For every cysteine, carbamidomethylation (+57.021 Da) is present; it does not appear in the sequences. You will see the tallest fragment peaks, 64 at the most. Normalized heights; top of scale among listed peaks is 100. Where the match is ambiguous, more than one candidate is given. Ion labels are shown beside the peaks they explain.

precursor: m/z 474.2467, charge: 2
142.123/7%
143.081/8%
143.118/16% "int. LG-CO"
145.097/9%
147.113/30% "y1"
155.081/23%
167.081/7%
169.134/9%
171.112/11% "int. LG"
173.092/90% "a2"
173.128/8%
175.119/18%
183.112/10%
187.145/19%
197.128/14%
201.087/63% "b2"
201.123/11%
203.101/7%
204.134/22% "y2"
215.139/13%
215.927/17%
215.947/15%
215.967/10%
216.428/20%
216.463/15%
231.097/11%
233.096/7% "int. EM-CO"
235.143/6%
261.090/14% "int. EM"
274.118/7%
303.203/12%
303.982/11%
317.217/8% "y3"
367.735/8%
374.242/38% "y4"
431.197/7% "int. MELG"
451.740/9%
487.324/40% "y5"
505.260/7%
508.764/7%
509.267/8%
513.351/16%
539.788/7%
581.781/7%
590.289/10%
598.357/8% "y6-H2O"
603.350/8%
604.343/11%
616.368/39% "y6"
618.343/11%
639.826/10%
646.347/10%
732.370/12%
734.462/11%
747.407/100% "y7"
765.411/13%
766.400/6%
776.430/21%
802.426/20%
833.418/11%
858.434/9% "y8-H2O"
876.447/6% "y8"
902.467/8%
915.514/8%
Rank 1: AEMELGLGK (0.99)
Modified residues: none
Precursor mass error: -0.5 ppm
Intensity explained: 49%
Bond coverage: 8 of 8
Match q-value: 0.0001
From protein: hexokinase (HK1, A0A3Q1M0F0)
Location: 571-579
Measured neutral mass: 946.479 Da

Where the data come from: The sample was sourced from Bos taurus. Experimental condition: material: testes parenchyma. Protease: trypsin. For these measurements the instrument was Q Exactive and fragmentation was done by HCD.